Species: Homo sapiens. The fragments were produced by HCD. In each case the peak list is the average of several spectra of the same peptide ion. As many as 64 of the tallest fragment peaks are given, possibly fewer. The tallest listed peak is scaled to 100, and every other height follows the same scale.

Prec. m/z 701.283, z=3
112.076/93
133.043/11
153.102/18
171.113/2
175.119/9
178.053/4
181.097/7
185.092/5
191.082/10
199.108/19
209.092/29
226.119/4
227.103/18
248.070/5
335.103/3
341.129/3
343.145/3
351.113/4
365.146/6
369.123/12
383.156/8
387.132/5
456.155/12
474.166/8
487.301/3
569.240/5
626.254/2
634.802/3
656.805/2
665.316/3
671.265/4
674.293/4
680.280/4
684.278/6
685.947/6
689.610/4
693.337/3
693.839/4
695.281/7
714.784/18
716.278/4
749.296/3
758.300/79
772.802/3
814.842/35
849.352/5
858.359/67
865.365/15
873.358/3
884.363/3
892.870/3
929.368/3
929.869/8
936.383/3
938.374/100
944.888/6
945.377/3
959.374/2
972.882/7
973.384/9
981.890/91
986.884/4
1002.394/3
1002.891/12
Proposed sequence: (ac)-PSC(cam)SISSC(cam)C(cam)RPSC(cam)C(cam)VSR, firm, 99%
Calculated mass: 2100.8268 Da
Cleavages seen: 9 of 16
Protein match: Keratin-associated protein 4-6 (KRTAP4-6, Q9BYQ5)
Ion assignments:
| m/z | ion |
|---|---|
| 112.076 | a1+ |
| 133.043 | imm(C(cam)) |
| 175.119 | y1+ |
| 185.092 | PS internal |
| 199.108 | a2+ |
| 209.092 | b2-H2O+ |
| 227.103 | b2+ |
| 248.070 | SC(cam) internal |
| 335.103 | SC(cam)S internal |
| 369.123 | b3-H2O+ |
| 387.132 | b3+ |
| 456.155 | b4-H2O+ |
| 474.166 | b4+ |
| 569.240 | b5-H2O+ |
| 671.265 | y10++ |
| 695.281 | precursor-H2O+++ |
| 714.784 | y11++ |
| 749.296 | y12-H2O++ |
| 758.300 | y12++ |
| 814.842 | y13++ |
| 849.352 | y14-H2O++ |
| 858.359 | y14++ |
| 865.365 | y7+ |
| 929.368 | y15-H2O++ |
| 929.869 | y15-NH3++ |
| 938.374 | y15++ |
| 972.882 | y16-H2O++ |
| 973.384 | y16-NH3++ |
| 981.890 | y16++ |